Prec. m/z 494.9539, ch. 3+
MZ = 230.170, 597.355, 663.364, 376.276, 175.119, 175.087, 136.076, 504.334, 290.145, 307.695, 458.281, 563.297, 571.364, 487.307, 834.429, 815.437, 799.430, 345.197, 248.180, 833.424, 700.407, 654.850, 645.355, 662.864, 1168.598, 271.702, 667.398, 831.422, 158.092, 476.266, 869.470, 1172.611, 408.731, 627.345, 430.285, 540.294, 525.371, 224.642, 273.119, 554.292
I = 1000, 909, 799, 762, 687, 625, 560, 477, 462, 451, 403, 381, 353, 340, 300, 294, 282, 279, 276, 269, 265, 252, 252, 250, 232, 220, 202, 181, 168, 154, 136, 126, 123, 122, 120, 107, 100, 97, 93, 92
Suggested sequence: (+229.16)-IRDW(+15.99)YQK(+229.16)
Reliability: more likely than not, 80%
Runners-up: (+229.16)-IDRW(+15.99)YQK(+229.16) (less likely, 10%)
Precursor neutral mass: 1481.840 Da
Annotation (first sequence): y1 (376.276), y2 (504.334), y3 (667.398), y4 (869.470), b3^2 (307.695), b4^2 (408.731), b6^2 (554.292), y2-NH3 (487.307), b3-NH3 (597.355), b4-NH3 (799.430), imm(Y) (136.076), cleaved tag (230.170)

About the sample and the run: The sample was taken from Homo sapiens. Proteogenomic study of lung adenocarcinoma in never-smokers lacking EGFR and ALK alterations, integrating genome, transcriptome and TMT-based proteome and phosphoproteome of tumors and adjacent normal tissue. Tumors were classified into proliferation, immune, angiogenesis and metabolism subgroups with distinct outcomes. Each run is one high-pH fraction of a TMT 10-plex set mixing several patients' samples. Protein cleavage by trypsin. Precursors were fragmented using HCD; instrument: Q Exactive.